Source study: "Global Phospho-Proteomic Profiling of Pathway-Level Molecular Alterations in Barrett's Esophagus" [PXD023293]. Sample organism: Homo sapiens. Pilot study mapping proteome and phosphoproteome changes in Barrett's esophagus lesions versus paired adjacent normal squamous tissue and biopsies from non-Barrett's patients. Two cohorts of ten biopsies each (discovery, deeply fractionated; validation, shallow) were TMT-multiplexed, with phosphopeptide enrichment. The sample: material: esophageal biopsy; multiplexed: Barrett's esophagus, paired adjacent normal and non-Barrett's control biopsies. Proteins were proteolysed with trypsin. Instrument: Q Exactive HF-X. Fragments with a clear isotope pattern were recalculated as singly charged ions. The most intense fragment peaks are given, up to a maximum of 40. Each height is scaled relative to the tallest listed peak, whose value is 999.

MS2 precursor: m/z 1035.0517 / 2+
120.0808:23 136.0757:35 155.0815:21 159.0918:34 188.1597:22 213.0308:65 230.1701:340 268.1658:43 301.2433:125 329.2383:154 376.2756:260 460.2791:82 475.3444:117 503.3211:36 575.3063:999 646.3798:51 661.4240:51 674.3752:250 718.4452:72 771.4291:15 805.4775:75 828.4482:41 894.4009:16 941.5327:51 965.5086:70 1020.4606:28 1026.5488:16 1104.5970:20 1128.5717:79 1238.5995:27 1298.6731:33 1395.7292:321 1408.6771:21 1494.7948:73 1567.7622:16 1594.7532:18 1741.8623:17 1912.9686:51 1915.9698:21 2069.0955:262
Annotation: {"575.31": "b3", "230.17": "cleaved tag", "1395.73": "y10", "2069.10": "precursor", "376.28": "y1", "674.38": "b4", "329.24": "b1", "301.24": "a1", "475.34": "y2", "460.28": "b2", "1128.57": "y7", "805.48": "y5", "1494.79": "y11", "718.45": "y4", "965.51": "y6", "661.42": "y3", "941.53": "b7", "646.38": "a4", "268.17": "internal PGL", "828.45": "b6", "136.08": "imm. Y", "159.09": "imm. W", "1298.67": "y9", "1408.68": "b11", "155.08": "internal PG", "1104.60": "b8", "1594.75": "b12", "771.43": "b5"}
Plausible peptides:
* (+229.16)-VMDVPGLYC(+57.02)SGWVK(+229.16)	99%
Molecular formula: C89[13C]8H151N19[15N]2O24S2
Calculated monoisotopic mass: 2068.0891 Da
Cleavages seen: 13 of 13
Source protein: NADPH:adrenodoxin oxidoreductase, mitochondrial (FDXR, P22570)
Location: 387-400
Taxon: Homo sapiens
Precursor neutral mass: 2068.089 Da